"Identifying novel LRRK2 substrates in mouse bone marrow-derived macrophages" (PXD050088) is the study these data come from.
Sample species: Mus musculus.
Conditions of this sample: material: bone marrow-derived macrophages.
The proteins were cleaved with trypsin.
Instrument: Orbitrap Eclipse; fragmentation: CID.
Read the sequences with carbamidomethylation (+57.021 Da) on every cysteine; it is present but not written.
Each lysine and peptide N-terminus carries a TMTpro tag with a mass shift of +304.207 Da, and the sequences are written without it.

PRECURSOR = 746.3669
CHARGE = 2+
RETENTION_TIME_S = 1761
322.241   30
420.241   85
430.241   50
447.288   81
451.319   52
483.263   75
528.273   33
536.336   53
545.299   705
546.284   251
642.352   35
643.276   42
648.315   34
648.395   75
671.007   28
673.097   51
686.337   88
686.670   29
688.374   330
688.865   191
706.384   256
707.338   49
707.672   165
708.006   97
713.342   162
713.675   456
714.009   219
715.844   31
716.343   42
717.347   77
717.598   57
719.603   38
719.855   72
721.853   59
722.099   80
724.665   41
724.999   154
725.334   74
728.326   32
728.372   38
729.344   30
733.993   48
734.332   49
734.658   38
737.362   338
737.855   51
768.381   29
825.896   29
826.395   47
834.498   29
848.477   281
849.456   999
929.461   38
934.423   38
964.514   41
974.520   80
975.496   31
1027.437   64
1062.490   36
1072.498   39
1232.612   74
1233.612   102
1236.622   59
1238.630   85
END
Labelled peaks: 430.241 y4, 849.456 y9, 643.276 b3 +NGS(+79.97), 1062.490 b8, 483.263 y5-H2O, 975.496 y11-H3PO4, 545.299 b3-H3PO4, 642.352 b4-H3PO4, 964.514 b8-H3PO4, 737.362 parent-H2O^2+, 737.855 parent-NH3^2+
Putative IDs:
- NGS(+79.97)PPPGAPASR (prob. 90%)
Formula: C54[13C]7H100N17[15N]2O22P
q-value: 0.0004
Species: Mus musculus
Stretches of unproven order: N1-S3, P4-A8, P9-R12